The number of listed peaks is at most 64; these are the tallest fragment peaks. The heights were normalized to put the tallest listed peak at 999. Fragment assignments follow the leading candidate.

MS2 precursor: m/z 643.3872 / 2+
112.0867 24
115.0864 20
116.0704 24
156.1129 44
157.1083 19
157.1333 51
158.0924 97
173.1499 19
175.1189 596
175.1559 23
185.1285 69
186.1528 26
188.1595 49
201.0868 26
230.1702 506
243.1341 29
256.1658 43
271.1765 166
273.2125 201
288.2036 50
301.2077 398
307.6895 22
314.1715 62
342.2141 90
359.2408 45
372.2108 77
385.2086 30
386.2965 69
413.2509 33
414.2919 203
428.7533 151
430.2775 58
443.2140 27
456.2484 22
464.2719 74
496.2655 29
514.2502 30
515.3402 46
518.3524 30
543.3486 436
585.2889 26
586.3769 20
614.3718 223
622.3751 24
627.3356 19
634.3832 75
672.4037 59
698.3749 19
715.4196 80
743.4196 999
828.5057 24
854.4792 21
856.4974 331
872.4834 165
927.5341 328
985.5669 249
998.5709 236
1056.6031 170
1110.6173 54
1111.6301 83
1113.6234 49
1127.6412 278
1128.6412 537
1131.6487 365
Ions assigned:
m/z 175.1189: y1 +R
m/z 288.2036: y2 +L
m/z 359.2408: y3 +A
m/z 430.2775: y4 +A
m/z 672.4037: y6 +EL
m/z 872.4834: y8 +EA
m/z 985.5669: y9 +L
m/z 301.2077: b1 +[+229.1629]-A
m/z 414.2919: b2 +L
m/z 614.3718: b4 +EA
m/z 743.4196: b5 +E
m/z 856.4974: b6 +L
m/z 927.5341: b7 +A
m/z 998.5709: b8 +A
m/z 157.1083: y1-H2O
m/z 158.0924: y1-NH3
m/z 271.1765: y2-NH3
m/z 342.2141: y3-NH3
m/z 413.2509: y4-NH3
m/z 854.4792: y8-H2O
m/z 273.2125: a1
m/z 386.2965: a2
m/z 515.3402: a3
m/z 586.3769: a4
m/z 715.4196: a5
m/z 828.5057: a6
m/z 634.3832: precursor-H2O^2+
m/z 157.1333: LA-CO internal
m/z 185.1285: LA internal
m/z 201.0868: EA internal
m/z 243.1341: LE internal
m/z 256.1658: LAA internal
m/z 314.1715: LEA internal
m/z 385.2086: AELA internal
m/z 443.2140: LEAE internal
m/z 112.0867: R-NH3 immonium
m/z 230.1702: tag ion
Best match: [+229.1629]-ALEAELAALR - near certain, 99%
Mods: a TMT 6/10/11-plex tag on the N-terminus; Molecular formula: C54[13C]4H101N14[15N]O17; Calculated mass: 1284.7604 Da; Mass error: -0.5 ppm; Matched intensity: 68%; Backbone bonds with an ion: 8 of 9; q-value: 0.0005; Precursor neutral mass: 1284.760 Da

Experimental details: The study's record names Homo sapiens and Mus musculus. Recorded for this sample: method: TMT isobaric labelling, high pH reversed-phase fractionation, nanoLC-MS/MS DDA; fraction: fraction 10. The digest was prepared with trypsin. Fragmentation mode: HCD.